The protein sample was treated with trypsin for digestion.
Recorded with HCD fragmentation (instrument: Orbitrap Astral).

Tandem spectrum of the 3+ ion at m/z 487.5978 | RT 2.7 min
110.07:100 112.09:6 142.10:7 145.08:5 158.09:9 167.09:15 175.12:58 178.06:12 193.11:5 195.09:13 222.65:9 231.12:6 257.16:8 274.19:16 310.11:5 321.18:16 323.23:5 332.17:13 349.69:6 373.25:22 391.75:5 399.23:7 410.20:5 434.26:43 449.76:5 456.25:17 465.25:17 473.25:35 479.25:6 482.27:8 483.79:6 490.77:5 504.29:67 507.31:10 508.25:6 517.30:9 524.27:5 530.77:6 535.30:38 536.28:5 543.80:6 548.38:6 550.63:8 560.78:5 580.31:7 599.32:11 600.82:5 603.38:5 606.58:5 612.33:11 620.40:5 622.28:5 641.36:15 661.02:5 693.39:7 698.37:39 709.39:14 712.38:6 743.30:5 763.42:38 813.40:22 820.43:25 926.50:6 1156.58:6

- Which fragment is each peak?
  immonium H at 110.07, y4 at 504.29, y1 at 175.12, b1 at 434.26, y6 at 698.37, b2 at 535.30, b4 at 763.42, b5 at 820.43, y7 at 813.40, y3 at 373.25, y5^2 at 321.18, y2 at 274.19, y5 at 641.36, int GH-28 at 167.09, int GH at 195.09, a2 at 507.31, b2-18 at 517.30, y1-17 at 158.09, y2-17 at 257.16, immonium R-17 at 112.09, y6^2 at 349.69, b6^2 at 479.25, a3 at 620.40, int DGH at 310.11

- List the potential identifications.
  [TMTpro]-ETLDGHMVVR
P(correct): 99%
Could also be: none

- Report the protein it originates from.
  Neural cell adhesion molecule 1 (NCAM1, P13591), residues 363 to 372.